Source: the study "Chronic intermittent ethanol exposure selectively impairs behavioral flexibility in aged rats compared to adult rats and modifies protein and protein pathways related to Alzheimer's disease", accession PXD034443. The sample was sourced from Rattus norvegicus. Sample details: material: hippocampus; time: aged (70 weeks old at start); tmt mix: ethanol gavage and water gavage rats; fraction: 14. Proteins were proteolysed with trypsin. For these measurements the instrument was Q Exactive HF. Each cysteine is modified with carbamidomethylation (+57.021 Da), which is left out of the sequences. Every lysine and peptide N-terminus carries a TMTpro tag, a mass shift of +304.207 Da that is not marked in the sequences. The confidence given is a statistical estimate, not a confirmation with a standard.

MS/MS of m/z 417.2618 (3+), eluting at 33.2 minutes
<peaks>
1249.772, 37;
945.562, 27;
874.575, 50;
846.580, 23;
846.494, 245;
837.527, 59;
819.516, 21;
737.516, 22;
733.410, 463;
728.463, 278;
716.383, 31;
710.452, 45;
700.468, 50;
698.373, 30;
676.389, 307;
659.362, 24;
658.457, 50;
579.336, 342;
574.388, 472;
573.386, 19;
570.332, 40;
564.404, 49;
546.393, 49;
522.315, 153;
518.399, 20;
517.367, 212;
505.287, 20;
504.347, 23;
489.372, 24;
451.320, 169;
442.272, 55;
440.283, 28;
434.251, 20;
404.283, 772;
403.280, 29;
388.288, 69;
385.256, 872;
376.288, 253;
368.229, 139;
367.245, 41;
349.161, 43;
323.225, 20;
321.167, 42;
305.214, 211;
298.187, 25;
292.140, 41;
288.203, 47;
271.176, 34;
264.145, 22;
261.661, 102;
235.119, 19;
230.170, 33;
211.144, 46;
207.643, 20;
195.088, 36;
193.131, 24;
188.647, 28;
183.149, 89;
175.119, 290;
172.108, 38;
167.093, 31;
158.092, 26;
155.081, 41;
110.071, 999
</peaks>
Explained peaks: y1 175.12, y2 288.20, y3 385.26, y3(2+) 193.13, y4 522.32, y4(2+) 261.66, y5 579.34, y6 676.39, y7 733.41, y8 846.49, b1 404.28, b2 517.37, b3 574.39, b5 728.46, y1-NH3 158.09, y2-NH3 271.18, y3-H2O 367.25, y3-NH3 368.23, y4-NH3 505.29, y6-NH3 659.36, y7-NH3 716.38, b5-H2O 710.45, a1 376.29, a2 489.37, a3 546.39, a5 700.47, parent 1249.77, internal-GP 155.08, internal-GH-CO 167.09, internal-PI-CO 183.15, internal-GH 195.09, internal-PI 211.14, internal-HP 235.12, internal-PGH 292.14, internal-GPGH 349.16, imm. H 110.07, intact tag 305.21
Matches:
1. VIGPGHPIR 99%
Modified residues: only the fixed ones
Chemical formula: C51[13C]7H97N15[15N]2O13
Monoisotopic mass: 1248.7627 Da
Precursor error: +0.7 ppm
Matched intensity: 87%
Cleavages seen: 8 of 8
Protein: Myelin-oligodendrocyte glycoprotein (Mog, Q63345)
Organism: Rattus norvegicus
Measured neutral mass: 1248.764 Da